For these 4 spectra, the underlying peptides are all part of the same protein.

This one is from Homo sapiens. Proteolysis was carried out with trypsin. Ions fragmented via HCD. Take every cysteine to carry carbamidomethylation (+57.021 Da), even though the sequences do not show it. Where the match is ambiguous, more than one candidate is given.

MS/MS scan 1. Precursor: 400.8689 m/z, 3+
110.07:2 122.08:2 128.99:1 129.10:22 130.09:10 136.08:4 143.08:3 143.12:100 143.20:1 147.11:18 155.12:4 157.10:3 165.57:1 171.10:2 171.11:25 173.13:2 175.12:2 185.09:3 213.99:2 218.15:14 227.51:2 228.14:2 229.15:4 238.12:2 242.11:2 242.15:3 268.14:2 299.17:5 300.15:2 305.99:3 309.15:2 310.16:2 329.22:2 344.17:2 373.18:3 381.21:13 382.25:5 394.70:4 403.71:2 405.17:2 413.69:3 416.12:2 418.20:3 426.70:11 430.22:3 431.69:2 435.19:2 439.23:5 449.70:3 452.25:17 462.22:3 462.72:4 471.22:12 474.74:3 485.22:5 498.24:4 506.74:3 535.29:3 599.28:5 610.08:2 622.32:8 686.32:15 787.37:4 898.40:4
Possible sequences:
  GLAATTSM(ox)AYAK (confidence 0.99)
Labelled peaks:
110.07 2 unknown
122.08 2 unknown
128.99 1 unknown
129.10 22 y1-H2O
130.09 10 y1-NH3
136.08 4 Imm-Y
143.08 3 internal AA
143.12 100 a2
143.20 1 unknown
147.11 18 y1
155.12 4 unknown
157.10 3 unknown
165.57 1 unknown
171.10 2 unknown
171.11 25 b2
173.13 2 unknown
175.12 2 unknown
185.09 3 unknown
213.99 2 unknown
218.15 14 y2
227.51 2 unknown
228.14 2 unknown
229.15 4 unknown
238.12 2 unknown
242.11 2 unknown
242.15 3 b3
268.14 2 unknown
299.17 5 unknown
300.15 2 y5(2+)
305.99 3 unknown
309.15 2 unknown
310.16 2 unknown
329.22 2 unknown
344.17 2 y10(3+)
373.18 3 unknown
381.21 13 y3
382.25 5 unknown
394.70 4 unknown
403.71 2 unknown
405.17 2 unknown
413.69 3 unknown
416.12 2 unknown
418.20 3 unknown
426.70 11 unknown
430.22 3 unknown
431.69 2 unknown
435.19 2 unknown
439.23 5 unknown
449.70 3 unknown
452.25 17 y4
462.22 3 unknown
462.72 4 unknown
471.22 12 y9-H2O(2+)
474.74 3 unknown
485.22 5 unknown
498.24 4 unknown
506.74 3 y10-H2O(2+)
535.29 3 y5-CH4SO
599.28 5 y5
610.08 2 unknown
622.32 8 y6-CH4SO
686.32 15 y6
787.37 4 y7
898.40 4 unknown

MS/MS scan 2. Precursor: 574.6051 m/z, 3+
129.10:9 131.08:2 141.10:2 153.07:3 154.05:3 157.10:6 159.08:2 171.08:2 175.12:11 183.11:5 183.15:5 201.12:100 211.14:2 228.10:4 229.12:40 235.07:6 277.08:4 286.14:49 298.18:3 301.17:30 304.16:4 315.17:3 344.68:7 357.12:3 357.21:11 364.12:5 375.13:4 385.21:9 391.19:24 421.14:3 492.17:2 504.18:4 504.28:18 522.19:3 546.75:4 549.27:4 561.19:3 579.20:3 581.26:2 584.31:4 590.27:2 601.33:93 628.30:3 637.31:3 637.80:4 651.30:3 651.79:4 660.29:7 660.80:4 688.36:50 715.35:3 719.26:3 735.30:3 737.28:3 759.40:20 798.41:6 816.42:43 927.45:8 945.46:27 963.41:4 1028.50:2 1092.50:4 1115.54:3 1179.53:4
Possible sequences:
  DLGVGTSM(ox)EGASPLSER (confidence 0.99)
Labelled peaks:
129.10 9 internal GV-CO
131.08 2 internal GT-CO
141.10 2 unknown
153.07 3 unknown
154.05 3 unknown
157.10 6 internal GV
159.08 2 internal GT
171.08 2 unknown
175.12 11 y1
183.11 5 unknown
183.15 5 internal PL-CO
201.12 100 a2
211.14 2 internal PL
228.10 4 unknown
229.12 40 b2
235.07 6 internal SM(ox)
277.08 4 internal M(ox)E
286.14 49 b3
298.18 3 internal SPL
301.17 30 y5(2+)
304.16 4 y2
315.17 3 internal GVGT
344.68 7 y6(2+)
357.12 3 unknown
357.21 11 a4
364.12 5 internal SM(ox)E
375.13 4 unknown
385.21 9 b4
391.19 24 y3
421.14 3 internal SM(ox)EG
492.17 2 unknown
504.18 4 unknown
504.28 18 y4
522.19 3 unknown
546.75 4 y10(2+)
549.27 4 unknown
561.19 3 unknown
579.20 3 unknown
581.26 2 y11-H2O(2+)
584.31 4 y5-NH3
590.27 2 y11(2+)
601.33 93 y5
628.30 3 unknown
637.31 3 unknown
637.80 4 unknown
651.30 3 unknown
651.79 4 unknown
660.29 7 unknown
660.80 4 unknown
688.36 50 y6
715.35 3 unknown
719.26 3 unknown
735.30 3 unknown
737.28 3 unknown
759.40 20 y7
798.41 6 y8-H2O
816.42 43 y8
927.45 8 y9-H2O
945.46 27 y9
963.41 4 b10
1028.50 2 y10-CH4SO
1092.50 4 y10
1115.54 3 y11-CH4SO
1179.53 4 y11

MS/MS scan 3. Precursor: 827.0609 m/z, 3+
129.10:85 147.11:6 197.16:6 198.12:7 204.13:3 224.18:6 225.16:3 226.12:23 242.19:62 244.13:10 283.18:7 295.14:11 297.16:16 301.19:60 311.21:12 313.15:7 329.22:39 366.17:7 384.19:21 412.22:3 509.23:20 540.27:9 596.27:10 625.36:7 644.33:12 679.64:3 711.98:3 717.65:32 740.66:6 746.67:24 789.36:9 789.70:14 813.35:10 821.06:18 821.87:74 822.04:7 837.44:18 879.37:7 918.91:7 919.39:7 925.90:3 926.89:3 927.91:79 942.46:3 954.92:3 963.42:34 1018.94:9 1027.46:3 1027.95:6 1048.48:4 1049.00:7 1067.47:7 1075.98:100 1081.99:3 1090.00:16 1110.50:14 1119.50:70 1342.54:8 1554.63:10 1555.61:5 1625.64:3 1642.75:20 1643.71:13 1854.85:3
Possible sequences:
  LKSPQAPDPEEEENRDSQQPGK (confidence 0.99)
Labelled peaks:
129.10 85 y1-H2O
147.11 6 y1
197.16 6 unknown
198.12 7 internal PQ-CO
204.13 3 y2
224.18 6 b2-H2O
225.16 3 b2-NH3
226.12 23 internal PQ
242.19 62 b2
244.13 10 unknown
283.18 7 y3-H2O
295.14 11 internal SPQ-H2O
297.16 16 internal PQA
301.19 60 y3
311.21 12 b3-H2O
313.15 7 internal SPQ
329.22 39 b3
366.17 7 unknown
384.19 21 internal SPQA
412.22 3 y4-NH3
509.23 20 internal PQAPD
540.27 9 y5-NH3
596.27 10 unknown
625.36 7 b6
644.33 12 y6
679.64 3 unknown
711.98 3 unknown
717.65 32 y19(3+)
740.66 6 unknown
746.67 24 y20(3+)
789.36 9 y21(3+)
789.70 14 y21(3+) M+1
813.35 10 y14-NH3(2+)
821.06 18 p-H2O(3+)
821.87 74 y14(2+)
822.04 7 unknown
837.44 18 b8
879.37 7 y15(2+)
918.91 7 y16-H2O(2+)
919.39 7 y16-NH3(2+)
925.90 3 unknown
926.89 3 unknown
927.91 79 y16(2+)
942.46 3 unknown
954.92 3 y17-NH3(2+)
963.42 34 y17(2+)
1018.94 9 y18-NH3(2+)
1027.46 3 y18(2+)
1027.95 6 y18(2+) M+1
1048.48 4 unknown
1049.00 7 unknown
1067.47 7 y19-NH3(2+)
1075.98 100 y19(2+)
1081.99 3 unknown
1090.00 16 b19(2+)
1110.50 14 y20-H2O(2+)
1119.50 70 y20(2+)
1342.54 8 unknown
1554.63 10 unknown
1555.61 5 unknown
1625.64 3 unknown
1642.75 20 unknown
1643.71 13 unknown
1854.85 3 unknown

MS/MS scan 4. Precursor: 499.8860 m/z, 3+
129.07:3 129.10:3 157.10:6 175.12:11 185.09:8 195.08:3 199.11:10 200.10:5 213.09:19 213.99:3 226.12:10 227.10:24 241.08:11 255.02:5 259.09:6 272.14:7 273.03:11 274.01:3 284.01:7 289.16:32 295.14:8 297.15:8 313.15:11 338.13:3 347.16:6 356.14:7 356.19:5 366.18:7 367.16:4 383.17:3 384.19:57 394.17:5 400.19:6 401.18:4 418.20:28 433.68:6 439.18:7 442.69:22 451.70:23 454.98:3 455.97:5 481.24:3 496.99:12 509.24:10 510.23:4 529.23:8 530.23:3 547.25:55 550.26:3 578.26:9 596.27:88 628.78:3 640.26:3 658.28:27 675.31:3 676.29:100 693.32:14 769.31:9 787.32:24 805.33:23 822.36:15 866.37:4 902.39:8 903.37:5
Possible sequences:
  SPQAPDPEEEENR (confidence 0.98)
Labelled peaks:
129.07 3 unknown
129.10 3 unknown
157.10 6 a2
175.12 11 y1
185.09 8 b2
195.08 3 unknown
199.11 10 internal PE-CO
200.10 5 internal QA
213.09 19 internal PD
213.99 3 unknown
226.12 10 internal PQ
227.10 24 internal PE
241.08 11 internal EE-H2O
255.02 5 unknown
259.09 6 internal EE
272.14 7 y2-NH3
273.03 11 unknown
274.01 3 unknown
284.01 7 unknown
289.16 32 y2
295.14 8 b3-H2O
297.15 8 internal PQA
313.15 11 b3
338.13 3 internal PEE-H2O
347.16 6 unknown
356.14 7 internal PEE
356.19 5 a4
366.18 7 b4-H2O
367.16 4 b4-NH3
383.17 3 unknown
384.19 57 b4
394.17 5 unknown
400.19 6 y3-H2O
401.18 4 y3-NH3
418.20 28 y3
433.68 6 unknown
439.18 7 internal PDPE
442.69 22 y7-H2O(2+)
451.70 23 y7(2+)
454.98 3 unknown
455.97 5 unknown
481.24 3 b5
496.99 12 unknown
509.24 10 internal PQAPD
510.23 4 unknown
529.23 8 y4-H2O
530.23 3 unknown
547.25 55 y4
550.26 3 unknown
578.26 9 b6-H2O
596.27 88 b6
628.78 3 unknown
640.26 3 unknown
658.28 27 y5-H2O
675.31 3 b7-H2O
676.29 100 y5
693.32 14 b7
769.31 9 unknown
787.32 24 y6-H2O
805.33 23 y6
822.36 15 b8
866.37 4 unknown
902.39 8 y7
903.37 5 unknown

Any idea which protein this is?
Fanconi anemia group E protein (FANCE, Q9HB96).

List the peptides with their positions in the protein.
DLGVGTSMEGASPLSER (143-159), LKSPQAPDPEEEENRDSQQPGK (178-199), SPQAPDPEEEENR (180-192), GLAATTSMAYAK (480-491).

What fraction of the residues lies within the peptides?
In residues: 51 of 536, or 10%.